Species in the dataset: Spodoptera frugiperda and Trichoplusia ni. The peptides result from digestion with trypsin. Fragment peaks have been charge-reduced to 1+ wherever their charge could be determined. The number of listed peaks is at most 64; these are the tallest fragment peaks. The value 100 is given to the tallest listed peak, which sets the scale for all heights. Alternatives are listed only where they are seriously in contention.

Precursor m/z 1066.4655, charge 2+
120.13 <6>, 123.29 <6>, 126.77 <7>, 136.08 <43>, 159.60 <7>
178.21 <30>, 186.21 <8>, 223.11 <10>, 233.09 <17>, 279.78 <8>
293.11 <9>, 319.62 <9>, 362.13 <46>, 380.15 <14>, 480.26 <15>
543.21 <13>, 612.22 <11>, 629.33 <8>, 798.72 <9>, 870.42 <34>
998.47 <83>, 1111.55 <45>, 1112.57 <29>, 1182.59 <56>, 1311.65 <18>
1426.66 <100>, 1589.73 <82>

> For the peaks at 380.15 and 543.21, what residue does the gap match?
Subtraction gives 163.06, which matches the residue mass of tyrosine (Y) (163.06).

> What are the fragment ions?
136.08 immonium Y | 223.11 a2 | 233.09 b2-H2O | 293.11 internal EY | 362.13 b3-H2O | 380.15 b3 | 480.26 y4 | 543.21 b4 | 870.42 y7 | 998.47 y8 | 1111.55 y9 | 1182.59 y10 | 1426.66 y12 | 1589.73 y13

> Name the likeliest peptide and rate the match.
YSEYYDEAIQNFEFASR, probability 99%

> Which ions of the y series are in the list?
y4, y7, y8, y9, y10, y12 and y13.

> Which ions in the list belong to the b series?
b3 and b4.